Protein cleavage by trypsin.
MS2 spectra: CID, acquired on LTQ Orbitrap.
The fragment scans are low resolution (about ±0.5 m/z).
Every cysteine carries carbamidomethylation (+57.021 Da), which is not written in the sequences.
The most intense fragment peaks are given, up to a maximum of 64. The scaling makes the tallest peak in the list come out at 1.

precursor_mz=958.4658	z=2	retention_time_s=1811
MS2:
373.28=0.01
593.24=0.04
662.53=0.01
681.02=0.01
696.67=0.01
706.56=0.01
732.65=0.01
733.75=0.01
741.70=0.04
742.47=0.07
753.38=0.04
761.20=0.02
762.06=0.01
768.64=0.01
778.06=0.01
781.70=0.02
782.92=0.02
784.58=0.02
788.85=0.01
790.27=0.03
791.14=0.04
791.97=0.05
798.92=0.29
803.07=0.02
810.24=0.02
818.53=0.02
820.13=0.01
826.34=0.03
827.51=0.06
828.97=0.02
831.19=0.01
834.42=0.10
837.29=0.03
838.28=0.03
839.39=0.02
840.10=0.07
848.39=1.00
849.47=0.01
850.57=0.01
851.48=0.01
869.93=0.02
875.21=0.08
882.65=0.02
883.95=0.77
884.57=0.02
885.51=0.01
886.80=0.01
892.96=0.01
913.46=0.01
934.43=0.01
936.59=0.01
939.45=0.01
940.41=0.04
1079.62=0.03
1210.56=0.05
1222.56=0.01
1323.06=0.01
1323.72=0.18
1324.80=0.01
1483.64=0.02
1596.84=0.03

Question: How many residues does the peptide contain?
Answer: 16 residues in total.

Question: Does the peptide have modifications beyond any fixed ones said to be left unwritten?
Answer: No reportable modification.

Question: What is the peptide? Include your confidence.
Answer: DVMQNHLLQMLCLVAM (firm)

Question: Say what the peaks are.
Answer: y_5 (593.24); y_7 (837.29); b_9 (1079.62); b_10 (1210.56); b_11 (1323.72); b_12 (1483.64); b_12^2 (742.47); b_13 (1596.84); b_13^2 (798.92); b_14^2 (848.39); b_15^2 (883.95); b_15-18^2 (875.21); b_11+i (1324.80)